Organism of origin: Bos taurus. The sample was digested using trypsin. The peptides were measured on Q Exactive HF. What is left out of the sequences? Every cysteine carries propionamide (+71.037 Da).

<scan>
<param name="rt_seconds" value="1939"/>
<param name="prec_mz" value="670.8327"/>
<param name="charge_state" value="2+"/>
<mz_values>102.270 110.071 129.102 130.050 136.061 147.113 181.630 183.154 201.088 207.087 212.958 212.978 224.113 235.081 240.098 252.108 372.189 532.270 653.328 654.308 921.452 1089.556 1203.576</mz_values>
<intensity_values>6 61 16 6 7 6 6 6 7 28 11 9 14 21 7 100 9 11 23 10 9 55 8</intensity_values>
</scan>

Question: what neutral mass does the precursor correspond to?
Neutral mass = 2 × (m/z − 1.00728) = 1339.651 Da.

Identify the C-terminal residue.
K = lysine.

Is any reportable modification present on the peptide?
No reportable modification.

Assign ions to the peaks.
b2 (252.108), immonium H (110.071), y9 (1089.556), b2-NH3 (235.081), y1-H2O (129.102), a2 (224.113), y4 (532.270), y7 (921.452), y1 (147.113)

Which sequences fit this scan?
  HNPAFELQEQK | firm, 99%

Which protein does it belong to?
Solute carrier family 13 member 2 (SLC13A2, A0AAA9TIC9), residues 173 to 183.

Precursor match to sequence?
The theoretical m/z is 670.8333, which gives an error of -0.9 ppm.

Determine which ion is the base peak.
m/z 252.108: b2, the first 2 residues (HN), charge 1+.